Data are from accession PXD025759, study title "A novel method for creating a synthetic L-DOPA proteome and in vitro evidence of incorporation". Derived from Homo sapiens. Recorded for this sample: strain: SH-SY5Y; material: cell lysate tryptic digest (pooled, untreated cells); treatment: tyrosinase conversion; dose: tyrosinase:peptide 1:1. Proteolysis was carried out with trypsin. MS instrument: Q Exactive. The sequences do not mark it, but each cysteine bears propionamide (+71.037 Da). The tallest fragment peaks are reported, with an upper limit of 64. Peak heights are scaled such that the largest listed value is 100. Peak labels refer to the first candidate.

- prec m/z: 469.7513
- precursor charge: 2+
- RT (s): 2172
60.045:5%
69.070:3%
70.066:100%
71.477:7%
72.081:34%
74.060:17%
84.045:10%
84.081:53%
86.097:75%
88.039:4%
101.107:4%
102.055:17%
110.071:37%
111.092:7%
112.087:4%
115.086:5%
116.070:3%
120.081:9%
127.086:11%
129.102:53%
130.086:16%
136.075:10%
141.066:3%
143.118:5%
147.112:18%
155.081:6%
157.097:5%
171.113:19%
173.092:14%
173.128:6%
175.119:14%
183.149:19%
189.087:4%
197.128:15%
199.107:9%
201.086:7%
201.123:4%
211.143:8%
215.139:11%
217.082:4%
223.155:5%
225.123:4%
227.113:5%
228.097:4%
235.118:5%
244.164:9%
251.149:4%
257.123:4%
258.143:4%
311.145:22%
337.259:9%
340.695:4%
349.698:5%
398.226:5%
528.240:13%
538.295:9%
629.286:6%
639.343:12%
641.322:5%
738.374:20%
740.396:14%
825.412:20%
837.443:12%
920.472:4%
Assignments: P immonium = 70.066 | V immonium = 72.081 | a2 = 171.113 | a1 = 74.060 | y1 = 175.119 | y6 = 740.396 | y5 = 639.343 | y7 = 837.443 | Y immonium = 136.075 | b2 = 199.107 | y4 = 538.295 | R-17 immonium = 112.087
Best match: TPTTTVYR
ID confidence: 80%
Measured neutral mass: 937.488 Da